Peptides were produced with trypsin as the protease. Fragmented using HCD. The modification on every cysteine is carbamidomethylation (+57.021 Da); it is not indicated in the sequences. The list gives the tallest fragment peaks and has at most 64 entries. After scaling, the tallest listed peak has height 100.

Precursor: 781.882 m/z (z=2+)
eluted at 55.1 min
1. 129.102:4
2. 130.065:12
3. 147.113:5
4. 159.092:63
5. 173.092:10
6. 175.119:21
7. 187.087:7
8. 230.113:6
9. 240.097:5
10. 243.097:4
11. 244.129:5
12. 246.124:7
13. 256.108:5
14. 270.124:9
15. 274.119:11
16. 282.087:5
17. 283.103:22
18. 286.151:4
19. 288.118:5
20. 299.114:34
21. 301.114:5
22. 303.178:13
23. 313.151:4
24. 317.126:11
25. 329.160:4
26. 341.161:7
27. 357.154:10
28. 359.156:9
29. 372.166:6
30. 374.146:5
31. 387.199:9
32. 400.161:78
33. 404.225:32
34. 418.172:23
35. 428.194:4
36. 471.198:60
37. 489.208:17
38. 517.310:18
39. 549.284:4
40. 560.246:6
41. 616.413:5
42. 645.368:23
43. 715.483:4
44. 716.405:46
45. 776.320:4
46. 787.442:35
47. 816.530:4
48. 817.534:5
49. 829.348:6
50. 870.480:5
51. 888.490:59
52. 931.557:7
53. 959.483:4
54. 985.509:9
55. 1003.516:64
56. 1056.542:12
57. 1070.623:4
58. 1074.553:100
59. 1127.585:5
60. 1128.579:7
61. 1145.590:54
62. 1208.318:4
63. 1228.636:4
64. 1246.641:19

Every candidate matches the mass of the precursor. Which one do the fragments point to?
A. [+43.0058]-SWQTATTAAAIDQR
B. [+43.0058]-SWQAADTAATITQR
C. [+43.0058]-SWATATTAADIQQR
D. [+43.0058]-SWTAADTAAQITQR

D, namely [+43.0058]-SWTAADTAAQITQR. Count of matched b and y ions: 4 for A, 6 for B, 8 for C and 17 for D.

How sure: very high, 99%
Fragment ions: 1074.553 -> y10, 400.161 -> b3-H2O, 1003.516 -> y9, 159.092 -> immonium W, 471.198 -> b4-H2O, 888.490 -> y8, 1145.590 -> y11, 716.405 -> y6, 787.442 -> y7, 299.114 -> b2-H2O, 404.225 -> y3, 645.368 -> y5, 418.172 -> b3, 175.119 -> y1, 1246.641 -> y12, 517.310 -> y4, 489.208 -> b4, 303.178 -> y2, 1056.542 -> y10-H2O, 317.126 -> b2, 173.092 -> int(TA), 387.199 -> y3-NH3, 985.509 -> y9-H2O, 359.156 -> int(TAAD), 1128.579 -> y11-H2O M+1, 829.348 -> b8-H2O, 560.246 -> b5, 230.113 -> int(TQ), 1127.585 -> y11-H2O, 870.480 -> y8-H2O, 288.118 -> int(ADT), 244.129 -> int(TAA), 1228.636 -> y12-H2O, 776.320 -> b7, 286.151 -> y2-NH3